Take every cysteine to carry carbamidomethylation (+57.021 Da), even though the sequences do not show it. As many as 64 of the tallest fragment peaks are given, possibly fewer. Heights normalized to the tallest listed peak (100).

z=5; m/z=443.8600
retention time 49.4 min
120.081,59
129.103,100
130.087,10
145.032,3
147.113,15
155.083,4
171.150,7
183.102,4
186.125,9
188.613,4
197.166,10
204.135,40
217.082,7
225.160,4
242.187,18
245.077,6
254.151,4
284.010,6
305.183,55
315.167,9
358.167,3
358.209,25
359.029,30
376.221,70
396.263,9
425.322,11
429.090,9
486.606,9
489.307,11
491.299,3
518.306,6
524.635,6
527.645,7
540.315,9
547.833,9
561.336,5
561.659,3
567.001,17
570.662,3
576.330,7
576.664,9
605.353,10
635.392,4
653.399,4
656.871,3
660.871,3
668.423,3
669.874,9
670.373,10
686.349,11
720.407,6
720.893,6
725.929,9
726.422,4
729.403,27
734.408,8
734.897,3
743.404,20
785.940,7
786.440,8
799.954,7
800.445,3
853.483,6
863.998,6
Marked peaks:
mz,ion
147.113,y1
204.135,y2
305.183,y3
376.221,y4
188.613,y4²⁺
489.307,y5
242.187,b2
396.263,b4
653.399,b7
547.833,b11²⁺
668.423,b13²⁺
863.998,b16²⁺
576.330,b16³⁺
129.103,y1-H2O
130.087,y1-NH3
186.125,y2-H2O
358.209,y4-H2O
225.160,b2-NH3
635.392,b7-H2O
155.083,internal PG
217.082,internal DE-CO
245.077,internal DE
254.151,internal PGV
315.167,internal GVGT
540.315,internal PGVGTK
120.081,immonium F
576.664,b16³⁺ 13C
Candidates, best first: {"KLPGVGTKIAEKIDEFLATGK": "99%"}
Chemical formula: C101H171N25O30
Precursor mass error: +0.6 ppm
Intensity explained: 63%
Taxon: Homo sapiens
Observed mass: 2214.264 Da
Order not fixed by the main ion series: K1-L2, P3-G4, V5-T7, K8-E11, K12-I13, D14-F16

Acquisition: Material from Homo sapiens was analysed. The protease used was trypsin. Fragmentation | HCD.